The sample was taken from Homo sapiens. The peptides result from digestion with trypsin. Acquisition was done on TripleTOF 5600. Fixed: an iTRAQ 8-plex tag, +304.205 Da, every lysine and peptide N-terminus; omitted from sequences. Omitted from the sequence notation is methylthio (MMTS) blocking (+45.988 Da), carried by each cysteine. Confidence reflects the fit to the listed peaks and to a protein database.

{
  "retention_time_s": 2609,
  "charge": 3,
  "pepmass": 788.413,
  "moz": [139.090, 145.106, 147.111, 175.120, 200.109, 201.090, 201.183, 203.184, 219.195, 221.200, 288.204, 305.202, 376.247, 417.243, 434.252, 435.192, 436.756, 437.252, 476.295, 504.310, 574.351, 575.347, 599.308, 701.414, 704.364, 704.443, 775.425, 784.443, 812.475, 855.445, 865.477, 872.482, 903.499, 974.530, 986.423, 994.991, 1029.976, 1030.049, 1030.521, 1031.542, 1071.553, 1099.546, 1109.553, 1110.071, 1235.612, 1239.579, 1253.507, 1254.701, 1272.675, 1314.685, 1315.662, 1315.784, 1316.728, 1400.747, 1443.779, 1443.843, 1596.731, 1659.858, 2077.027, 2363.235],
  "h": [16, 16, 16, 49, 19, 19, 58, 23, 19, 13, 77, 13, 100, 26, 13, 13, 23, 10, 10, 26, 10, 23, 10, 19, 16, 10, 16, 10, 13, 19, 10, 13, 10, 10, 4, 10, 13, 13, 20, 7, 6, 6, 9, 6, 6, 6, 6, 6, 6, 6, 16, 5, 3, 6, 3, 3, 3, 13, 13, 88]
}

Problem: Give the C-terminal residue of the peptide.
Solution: R, arginine.

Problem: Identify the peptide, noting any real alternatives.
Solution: {"AQAEAQQPTFDALRDELR": "high"}

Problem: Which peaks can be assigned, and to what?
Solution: [(175.12, "y(1)"), (288.20, "y(2)"), (376.25, "b(1)"), (417.24, "y(3)"), (435.19, "int TFDA"), (436.76, "y(7) 2+"), (504.31, "b(2)"), (575.35, "b(3)"), (775.43, "b(5)"), (784.44, "y(6)-NH3"), (872.48, "y(7)"), (903.50, "b(6)"), (1031.54, "b(7)"), (1314.69, "y(11)-H2O"), (1315.66, "y(11)-NH3"), (1659.86, "y(14)"), (2363.24, "p")]

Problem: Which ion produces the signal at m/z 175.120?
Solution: The annotation at m/z 175.120 is y(1), which stands for the last residue (R), charge 1+.

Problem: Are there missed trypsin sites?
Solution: 1 left uncut: after R14.

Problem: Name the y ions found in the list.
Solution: y1, y2, y3, y7 and y14.

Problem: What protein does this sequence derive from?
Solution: Plectin (PLEC, Q15149), residues 1274 to 1291.